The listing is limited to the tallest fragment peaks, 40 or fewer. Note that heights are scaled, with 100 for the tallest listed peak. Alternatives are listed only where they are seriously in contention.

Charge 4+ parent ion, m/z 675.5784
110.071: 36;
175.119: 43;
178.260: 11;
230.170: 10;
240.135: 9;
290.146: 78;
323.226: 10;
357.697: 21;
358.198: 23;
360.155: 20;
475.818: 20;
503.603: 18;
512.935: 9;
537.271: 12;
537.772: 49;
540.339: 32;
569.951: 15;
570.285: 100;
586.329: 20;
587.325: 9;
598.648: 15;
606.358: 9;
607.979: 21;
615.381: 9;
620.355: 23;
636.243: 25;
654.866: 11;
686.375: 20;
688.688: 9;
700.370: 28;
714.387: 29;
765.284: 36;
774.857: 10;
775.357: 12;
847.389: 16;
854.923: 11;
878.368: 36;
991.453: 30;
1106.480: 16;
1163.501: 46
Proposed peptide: [+304.2071]-VNK[+304.2071]EC[+57.0215]C[+57.0215]HGDLLEC[+57.0215]ADDR
Match confidence: almost certain
Mods: a TMTpro tag on the N-terminus, a TMTpro tag on K3, carbamidomethylation on C5, carbamidomethylation on C6 and carbamidomethylation on C13; Formula: C97[13C]14H181N29[15N]4O38S3; Precursor error: +3.2 ppm; Bond coverage: 12 of 16; Organism: Mus musculus; Neutral mass: 2698.284 Da; Residues whose order the peaks leave open: V1-K3, C13-D15
Labelled peaks:
110.071: 36 <Imm-H>;
175.119: 43 <y1>;
178.260: 11 <?>;
230.170: 10 <?>;
240.135: 9 <?>;
290.146: 78 <y2>;
323.226: 10 <?>;
357.697: 21 <?>;
358.198: 23 <?>;
360.155: 20 <?>;
475.818: 20 <b3^2>;
503.603: 18 <?>;
512.935: 9 <b7^3>;
537.271: 12 <?>;
537.772: 49 <?>;
540.339: 32 <b4^2>;
569.951: 15 <?>;
570.285: 100 <b9^3>;
586.329: 20 <?>;
587.325: 9 <?>;
598.648: 15 <?>;
606.358: 9 <?>;
607.979: 21 <b10^3>;
615.381: 9 <?>;
620.355: 23 <b5^2>;
636.243: 25 <y5>;
654.866: 11 <?>;
686.375: 20 <?>;
688.688: 9 <b12^3>;
700.370: 28 <b6^2>;
714.387: 29 <?>;
765.284: 36 <y6>;
774.857: 10 <?>;
775.357: 12 <?>;
847.389: 16 <?>;
854.923: 11 <b9^2>;
878.368: 36 <y7>;
991.453: 30 <y8>;
1106.480: 16 <y9>;
1163.501: 46 <y10>

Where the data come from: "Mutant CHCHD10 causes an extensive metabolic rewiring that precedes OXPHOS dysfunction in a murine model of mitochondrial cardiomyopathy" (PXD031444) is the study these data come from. The material is from Mus musculus. Recorded for this sample: material: heart. Cleavage enzyme: trypsin. How were the spectra acquired? On Orbitrap Fusion Lumos, using HCD.